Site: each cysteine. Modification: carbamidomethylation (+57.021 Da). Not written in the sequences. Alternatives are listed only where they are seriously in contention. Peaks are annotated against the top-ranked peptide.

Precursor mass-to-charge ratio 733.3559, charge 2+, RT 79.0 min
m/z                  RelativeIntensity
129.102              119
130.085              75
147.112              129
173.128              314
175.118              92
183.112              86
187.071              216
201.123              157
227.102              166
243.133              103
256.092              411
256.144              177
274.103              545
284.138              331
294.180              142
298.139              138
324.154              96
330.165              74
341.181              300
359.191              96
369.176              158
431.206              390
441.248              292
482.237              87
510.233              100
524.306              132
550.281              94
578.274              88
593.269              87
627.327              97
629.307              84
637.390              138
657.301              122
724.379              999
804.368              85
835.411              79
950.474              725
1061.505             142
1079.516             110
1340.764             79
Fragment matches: 147.112 -> y1 +K | 294.180 -> y2 +F | 441.248 -> y3 +F | 627.327 -> y4 +W | 724.379 -> y5 +P | 950.474 -> y7 +PE | 1079.516 -> y8 +E | 187.071 -> b2 +AN(+0.98) | 274.103 -> b3 +S | 129.102 -> y1-H2O | 130.085 -> y1-NH3 | 835.411 -> y6-H2O | 1061.505 -> y8-H2O | 256.092 -> b3-H2O | 369.176 -> b4-H2O | 173.128 -> int. SL-CO | 183.112 -> int. SL-H2O | 201.123 -> int. SL | 227.102 -> int. EP | 243.133 -> int. LE | 256.144 -> int. PW-CO | 284.138 -> int. PW | 324.154 -> int. PEP | 330.165 -> int. SLE | 431.206 -> int. PWF | 510.233 -> int. PEPW | 578.274 -> int. PWFF | 657.301 -> int. PEPWF | 804.368 -> int. PEPWFF
Proposed sequence: AN(+0.98)SLEPEPWFFK
Probability correct: 99%
Mods: deamidation on N2 | Monoisotopic mass: 1464.6925 Da | Mass error: +3.2 ppm | Bonds covered: 9 of 11 | Observed mass: 1464.697 Da

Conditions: Source organism: Homo sapiens. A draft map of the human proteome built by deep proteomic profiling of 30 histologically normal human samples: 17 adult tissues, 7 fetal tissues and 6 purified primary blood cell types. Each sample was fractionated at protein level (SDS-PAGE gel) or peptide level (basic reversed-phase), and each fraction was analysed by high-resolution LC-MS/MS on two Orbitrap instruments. Sample conditions: clinical group: histologically normal; time: adult; material: CD8+ T cells; extract: basic reversed-phase peptide fractionation; method: basic reversed-phase fractionation, LTQ Orbitrap Elite; fraction: 17. Peptides were generated by digestion with trypsin. Tandem mass spectra were obtained by HCD.